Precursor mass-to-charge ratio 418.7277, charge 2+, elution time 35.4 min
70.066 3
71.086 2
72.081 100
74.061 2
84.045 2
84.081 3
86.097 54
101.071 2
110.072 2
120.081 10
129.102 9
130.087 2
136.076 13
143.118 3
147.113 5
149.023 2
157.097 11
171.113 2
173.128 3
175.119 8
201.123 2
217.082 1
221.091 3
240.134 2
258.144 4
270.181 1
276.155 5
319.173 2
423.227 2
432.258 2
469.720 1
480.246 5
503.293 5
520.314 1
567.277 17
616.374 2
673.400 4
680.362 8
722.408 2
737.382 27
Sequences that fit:
  VGLSGFEK	0.99
Modifications: none | Error: -3.7 ppm | Intensity explained: 82% | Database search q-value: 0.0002 | Precursor neutral mass: 835.441 Da | Order taken from the database: none
Identified fragments: y1+ (147.113) | y2+ (276.155) | y3+ (423.227) | y4+ (480.246) | y5+ (567.277) | y6+ (680.362) | y7+ (737.382) | b2+ (157.097) | b3+ (270.181) | y1-NH3+ (130.087) | y2-H2O+ (258.144) | a2+ (129.102) | int. GL-CO (143.118) | int. GL (171.113) | int. LS-CO (173.128) | int. LS (201.123) | immonium V (72.081) | immonium E-H2O (84.045) | immonium K-NH3 (84.081) | immonium L/I (86.097) | immonium F (120.081)

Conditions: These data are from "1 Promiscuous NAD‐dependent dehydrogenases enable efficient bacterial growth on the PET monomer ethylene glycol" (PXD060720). This sample is of Paracoccus denitrificans SD1 origin. Sample details: material: cells. Protein digestion was performed with trypsin. Fragmentation was carried out by HCD, with Orbitrap Exploris 480 as the instrument.